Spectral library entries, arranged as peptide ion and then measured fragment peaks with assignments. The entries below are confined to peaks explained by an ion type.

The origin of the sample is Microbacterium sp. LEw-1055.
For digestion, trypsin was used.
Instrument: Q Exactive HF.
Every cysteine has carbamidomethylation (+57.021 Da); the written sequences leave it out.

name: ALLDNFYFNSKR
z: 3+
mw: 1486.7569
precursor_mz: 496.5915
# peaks
Peak: 120.081, Intensity: 49 F immonium; Peak: 136.076, Intensity: 26 Y immonium; Peak: 157.134, Intensity: 100 a2
Peak: 158.092, Intensity: 2 y1-NH3; Peak: 175.119, Intensity: 35 y1; Peak: 185.128, Intensity: 25 b2
Peak: 201.123, Intensity: 7 internal LD-CO; Peak: 202.081, Intensity: 2 internal NS; Peak: 229.118, Intensity: 12 internal LD
Peak: 230.078, Intensity: 25 internal DN; Peak: 234.123, Intensity: 11 internal NF-CO; Peak: 262.118, Intensity: 2 internal NF
Peak: 283.144, Intensity: 7 internal FY-CO; Peak: 303.214, Intensity: 3 y2; Peak: 311.137, Intensity: 2 internal FY
Peak: 343.159, Intensity: 4 internal LDN; Peak: 377.145, Intensity: 3 internal DNF; Peak: 390.245, Intensity: 4 y3
Peak: 487.262, Intensity: 3 y4-NH3; Peak: 504.291, Intensity: 14 y4; Peak: 634.328, Intensity: 3 y5-NH3
Peak: 651.357, Intensity: 26 y5; Peak: 814.420, Intensity: 28 y6; Peak: 961.484, Intensity: 8 y7
Peak: 1075.530, Intensity: 3 y8
Estimated probability: 99%

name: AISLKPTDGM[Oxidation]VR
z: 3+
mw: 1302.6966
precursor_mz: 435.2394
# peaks
Peak: 157.134, Intensity: 100 a2; Peak: 175.119, Intensity: 14 y1; Peak: 185.129, Intensity: 11 b2
Peak: 414.247, Intensity: 12 y4-CH4SO; Peak: 478.245, Intensity: 4 y4; Peak: 694.318, Intensity: 3 y6
Peak: 727.373, Intensity: 53 y7-CH4SO; Peak: 773.359, Intensity: 3 y7-H2O; Peak: 791.372, Intensity: 37 y7
Estimated probability: 99%

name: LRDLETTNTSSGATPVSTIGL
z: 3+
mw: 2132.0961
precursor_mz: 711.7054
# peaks
Peak: 171.112, Intensity: 39 y2-H2O; Peak: 189.123, Intensity: 100 y2; Peak: 198.087, Intensity: 19 internal SGA-H2O
Peak: 216.098, Intensity: 60 internal SGA; Peak: 253.166, Intensity: 11 b2-NH3; Peak: 266.151, Intensity: 72 internal PVS-H2O
Peak: 284.160, Intensity: 38 internal PVS; Peak: 317.145, Intensity: 9 internal TTN; Peak: 385.212, Intensity: 17 b3
Peak: 627.347, Intensity: 51 b5; Peak: 728.396, Intensity: 31 b6; Peak: 829.436, Intensity: 35 b7
Peak: 943.487, Intensity: 43 b8; Peak: 1044.526, Intensity: 14 b9; Peak: 1275.608, Intensity: 11 b12
Peak: 1346.628, Intensity: 13 b13; Peak: 1430.690, Intensity: 13 b14-NH3; Peak: 1447.679, Intensity: 17 b14
Peak: 1448.682, Intensity: 17 b14 M+1
Estimated probability: 99%